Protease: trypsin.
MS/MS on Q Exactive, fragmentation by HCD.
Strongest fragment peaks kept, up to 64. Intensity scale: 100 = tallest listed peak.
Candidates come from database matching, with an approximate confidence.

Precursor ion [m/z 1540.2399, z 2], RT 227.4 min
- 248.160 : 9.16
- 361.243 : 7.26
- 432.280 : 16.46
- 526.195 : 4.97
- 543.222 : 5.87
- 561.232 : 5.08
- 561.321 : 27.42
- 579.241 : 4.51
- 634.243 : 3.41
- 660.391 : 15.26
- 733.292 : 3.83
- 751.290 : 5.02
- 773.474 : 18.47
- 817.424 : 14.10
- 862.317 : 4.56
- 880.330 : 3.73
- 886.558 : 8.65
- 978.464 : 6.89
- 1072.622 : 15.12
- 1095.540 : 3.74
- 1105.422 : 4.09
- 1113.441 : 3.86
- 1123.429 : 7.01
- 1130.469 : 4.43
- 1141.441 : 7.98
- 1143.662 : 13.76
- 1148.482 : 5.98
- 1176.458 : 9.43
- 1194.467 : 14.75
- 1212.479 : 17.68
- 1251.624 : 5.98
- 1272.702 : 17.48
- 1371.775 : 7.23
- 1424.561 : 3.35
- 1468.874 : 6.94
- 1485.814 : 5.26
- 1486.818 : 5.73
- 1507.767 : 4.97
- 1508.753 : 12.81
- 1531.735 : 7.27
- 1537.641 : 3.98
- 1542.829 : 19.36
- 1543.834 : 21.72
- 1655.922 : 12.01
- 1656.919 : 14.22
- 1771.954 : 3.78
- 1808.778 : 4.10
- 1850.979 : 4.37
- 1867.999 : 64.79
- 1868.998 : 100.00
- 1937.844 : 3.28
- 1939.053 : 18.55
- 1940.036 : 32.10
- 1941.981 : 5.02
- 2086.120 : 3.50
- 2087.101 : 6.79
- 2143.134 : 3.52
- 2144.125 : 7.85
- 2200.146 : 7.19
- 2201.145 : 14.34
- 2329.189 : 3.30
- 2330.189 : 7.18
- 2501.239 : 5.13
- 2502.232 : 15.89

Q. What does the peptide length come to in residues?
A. 31 residues.

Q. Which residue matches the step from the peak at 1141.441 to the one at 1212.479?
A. Gap of 71.038 observed, consistent with residue mass 71.037 for alanine (A).

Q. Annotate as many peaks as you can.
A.
y2: 248.16
y3: 361.24
y4: 432.28
y5: 561.32
y6: 660.39
y7: 773.47
y8: 886.56
y10: 1072.62
y11: 1143.66
y12: 1272.70
y13: 1371.78
y14: 1485.81
y15: 1542.83
y16: 1655.92
y18: 1868.00
y20: 2086.12
y21: 2143.13
y22: 2200.15
y23: 2329.19
y25: 2501.24
b6: 579.24
b8: 751.29
b9: 880.33
b12: 1141.44
b13: 1212.48
b15: 1424.56
b16: 1537.64
y18-17: 1850.98
b6-18: 561.23
b9-18: 862.32
b12-18: 1123.43
b13-64: 1148.48
b13-18: 1194.47
p-17^2+: 1531.74
y14 M+1: 1486.82
y15 M+1: 1543.83
y16 M+1: 1656.92
y18 M+1: 1869.00
y21 M+1: 2144.13
y22 M+1: 2201.15
y23 M+1: 2330.19

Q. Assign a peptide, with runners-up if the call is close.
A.
1. GM[Oxidation]STSVGDEGGFAPDLGNVEAGEILVEAITK	very high, 99%

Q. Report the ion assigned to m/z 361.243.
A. m/z 361.243 is due to y3, that is, the last 3 residues (ITK), charge 1+.